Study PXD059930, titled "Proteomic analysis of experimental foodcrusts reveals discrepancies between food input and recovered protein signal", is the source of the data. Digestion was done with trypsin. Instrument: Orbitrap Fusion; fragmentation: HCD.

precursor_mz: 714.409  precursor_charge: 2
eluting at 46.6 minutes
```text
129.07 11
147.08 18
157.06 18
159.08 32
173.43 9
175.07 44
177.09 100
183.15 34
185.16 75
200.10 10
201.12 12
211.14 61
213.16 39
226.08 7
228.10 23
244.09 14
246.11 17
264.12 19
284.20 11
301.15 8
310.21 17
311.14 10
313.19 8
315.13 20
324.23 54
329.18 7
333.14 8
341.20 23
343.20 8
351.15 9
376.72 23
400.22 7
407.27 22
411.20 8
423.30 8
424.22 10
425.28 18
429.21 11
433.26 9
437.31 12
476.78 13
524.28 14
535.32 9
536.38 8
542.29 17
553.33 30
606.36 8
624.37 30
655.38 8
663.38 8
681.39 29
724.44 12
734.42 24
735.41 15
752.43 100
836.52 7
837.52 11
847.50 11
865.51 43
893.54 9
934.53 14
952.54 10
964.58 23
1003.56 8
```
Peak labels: 177.09 -> y(2)+, 264.12 -> y(3)+, 351.15 -> y(4)+, 213.16 -> b(2)+, 310.21 -> b(3)+, 423.30 -> b(4)+, 536.38 -> b(5)+, 836.52 -> b(8)+, 893.54 -> b(9)+, 964.58 -> b(10)+, 159.08 -> y(2)-H2O+, 246.11 -> y(3)-H2O+, 333.14 -> y(4)-H2O+, 185.16 -> a(2)+, 200.10 -> AGA internal, 301.15 -> TQA internal, 313.19 -> AGAL internal, 324.23 -> PLL internal, 329.18 -> GALS internal, 343.20 -> LTQ internal, 425.28 -> PLLT internal, 553.33 -> PLLTQ internal, 624.37 -> PLLTQA internal
Proposed sequence: LVPLLTQAGALSSSA
Match confidence: confident
Formula: C63H110N16O21
Explained intensity: 41%
Bond coverage: 10 of 14
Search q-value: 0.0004
Protein match: Glutaredoxin domain-containing protein (BVRB_004200, A0A0J8B7W0)
Species: Beta vulgaris